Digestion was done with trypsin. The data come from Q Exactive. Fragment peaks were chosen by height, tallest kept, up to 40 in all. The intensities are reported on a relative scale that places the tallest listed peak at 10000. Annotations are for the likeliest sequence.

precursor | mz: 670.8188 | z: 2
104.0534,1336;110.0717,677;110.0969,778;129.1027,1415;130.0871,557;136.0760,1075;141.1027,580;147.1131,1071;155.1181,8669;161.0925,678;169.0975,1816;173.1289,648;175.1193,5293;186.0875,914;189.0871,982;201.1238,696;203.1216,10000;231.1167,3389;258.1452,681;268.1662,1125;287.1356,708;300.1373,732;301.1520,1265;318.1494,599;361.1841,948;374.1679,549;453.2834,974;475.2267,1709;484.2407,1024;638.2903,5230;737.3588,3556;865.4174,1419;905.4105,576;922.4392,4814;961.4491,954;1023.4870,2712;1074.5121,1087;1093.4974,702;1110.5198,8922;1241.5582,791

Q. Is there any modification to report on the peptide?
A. No, there is none to report.

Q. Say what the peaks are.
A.
y1 175.12
y3 361.18
y4 475.23
y5 638.29
y6 737.36
y7 865.42
y8 922.44
y9 1023.49
y10 1110.52
y11 1241.56
b2 231.12
b3 318.15
y8-NH3 905.41
y10-NH3 1093.50
b3-H2O 300.14
a2 203.12
ST-CO internal 161.09
GQ internal 186.09
ST internal 189.09
TGQ internal 287.14
STGQ internal 374.17
imm. M 104.05
imm. Y 136.08

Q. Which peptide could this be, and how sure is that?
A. VMSTGQVYNADR (99%)